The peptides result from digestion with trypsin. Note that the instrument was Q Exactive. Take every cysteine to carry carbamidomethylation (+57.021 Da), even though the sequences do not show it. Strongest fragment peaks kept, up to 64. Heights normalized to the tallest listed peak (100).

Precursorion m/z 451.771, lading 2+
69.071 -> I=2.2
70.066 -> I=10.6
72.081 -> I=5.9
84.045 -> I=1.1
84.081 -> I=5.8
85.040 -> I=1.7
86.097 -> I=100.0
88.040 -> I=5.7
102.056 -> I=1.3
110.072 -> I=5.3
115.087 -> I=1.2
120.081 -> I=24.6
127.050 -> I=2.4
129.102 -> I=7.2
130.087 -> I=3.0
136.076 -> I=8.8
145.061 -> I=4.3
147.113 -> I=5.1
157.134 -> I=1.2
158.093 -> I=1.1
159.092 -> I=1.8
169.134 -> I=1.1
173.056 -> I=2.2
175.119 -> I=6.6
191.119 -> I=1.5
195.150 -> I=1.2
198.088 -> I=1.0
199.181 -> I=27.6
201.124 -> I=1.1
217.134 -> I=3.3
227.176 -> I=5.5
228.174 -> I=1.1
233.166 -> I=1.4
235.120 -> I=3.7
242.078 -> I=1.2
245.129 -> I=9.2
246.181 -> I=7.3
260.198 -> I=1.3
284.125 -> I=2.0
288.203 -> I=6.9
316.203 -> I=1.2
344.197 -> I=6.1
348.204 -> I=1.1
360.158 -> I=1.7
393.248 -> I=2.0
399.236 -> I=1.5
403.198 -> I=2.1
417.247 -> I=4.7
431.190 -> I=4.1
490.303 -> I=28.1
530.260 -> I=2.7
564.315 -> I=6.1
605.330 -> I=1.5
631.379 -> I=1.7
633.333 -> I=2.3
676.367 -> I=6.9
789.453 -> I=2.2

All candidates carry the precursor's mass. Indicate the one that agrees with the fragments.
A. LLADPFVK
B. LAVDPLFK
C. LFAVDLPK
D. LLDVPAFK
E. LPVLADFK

A: LLADPFVK. b and y ions matched to peaks: 8 for A, 2 for B, 2 for C, 4 for D and 2 for E.

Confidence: 99%
Assignments: 70.07 is imm(P) | 72.08 is imm(V) | 84.08 is imm(K-NH3) | 86.10 is imm(L/I) | 88.04 is imm(D) | 120.08 is imm(F) | 129.10 is y1-H2O+ | 130.09 is y1-NH3+ | 147.11 is y1+ | 199.18 is a2+ | 217.13 is int. PF-CO | 227.18 is b2+ | 245.13 is int. PF | 246.18 is y2+ | 284.13 is int. ADP | 344.20 is int. PFV | 360.16 is int. DPF | 393.25 is y3+ | 431.19 is int. ADPF | 490.30 is y4+ | 605.33 is y5+ | 676.37 is y6+ | 789.45 is y7+